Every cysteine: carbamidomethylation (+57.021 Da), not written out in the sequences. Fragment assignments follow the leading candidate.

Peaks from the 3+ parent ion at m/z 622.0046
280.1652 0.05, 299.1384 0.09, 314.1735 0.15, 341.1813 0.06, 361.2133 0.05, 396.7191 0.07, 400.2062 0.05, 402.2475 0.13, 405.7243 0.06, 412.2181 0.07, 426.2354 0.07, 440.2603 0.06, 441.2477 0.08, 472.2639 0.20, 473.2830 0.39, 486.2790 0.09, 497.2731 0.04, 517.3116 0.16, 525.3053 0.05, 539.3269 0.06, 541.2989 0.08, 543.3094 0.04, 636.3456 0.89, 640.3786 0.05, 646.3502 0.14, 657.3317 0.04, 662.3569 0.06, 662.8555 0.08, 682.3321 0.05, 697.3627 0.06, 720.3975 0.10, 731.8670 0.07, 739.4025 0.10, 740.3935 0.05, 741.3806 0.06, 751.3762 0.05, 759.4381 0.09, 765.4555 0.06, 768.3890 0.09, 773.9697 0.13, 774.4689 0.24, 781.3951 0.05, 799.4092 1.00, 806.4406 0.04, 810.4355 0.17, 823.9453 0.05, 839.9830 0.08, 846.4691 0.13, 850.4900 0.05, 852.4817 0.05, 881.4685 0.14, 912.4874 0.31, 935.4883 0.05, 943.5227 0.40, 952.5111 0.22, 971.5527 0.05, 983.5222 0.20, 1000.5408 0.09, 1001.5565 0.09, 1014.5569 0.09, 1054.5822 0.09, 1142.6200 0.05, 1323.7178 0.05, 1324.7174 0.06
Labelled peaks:
- int PTAA, 341.1813
- y6^2+, 400.2062
- y3, 402.2475
- int PTAAA, 412.2181
- y4, 473.2830
- int PTAAAL, 525.3053
- b5, 541.2989
- y5, 636.3456
- y12^2+, 662.3569
- y12^2+ iso1, 662.8555
- b7, 739.4025
- y6, 799.4092
- b8, 810.4355
- b9, 881.4685
- y7, 912.4874
- b10-NH3, 935.4883
- b10, 952.5111
- y8, 983.5222
- y9, 1054.5822
- y12, 1323.7178
- y12 iso1, 1324.7174
Rank 1: AIINEPTAAALYYANLR [99%]
PTMs: none
Elemental formula: C85H134N22O25
Calculated mass: 1862.9890 Da
Precursor mass error: +1.6 ppm
Intensity explained: 53%
Protein: DnaK family protein (MXAN_5159, Q1D211)
Protein positions: 170-186
Measured neutral mass: 1862.992 Da

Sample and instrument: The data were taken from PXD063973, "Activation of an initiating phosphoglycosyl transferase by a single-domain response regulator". This one is from Myxococcus xanthus DK 1622. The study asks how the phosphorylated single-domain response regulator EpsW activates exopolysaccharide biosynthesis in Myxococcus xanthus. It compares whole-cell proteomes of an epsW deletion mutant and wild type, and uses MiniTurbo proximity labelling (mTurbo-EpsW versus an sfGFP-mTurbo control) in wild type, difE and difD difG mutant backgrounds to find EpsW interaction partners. Sample conditions: strain: DK1622 background; material: cells. Protease for the digest: trypsin. The mass spectrometer used was Orbitrap Exploris 480, with HCD as the fragmentation method.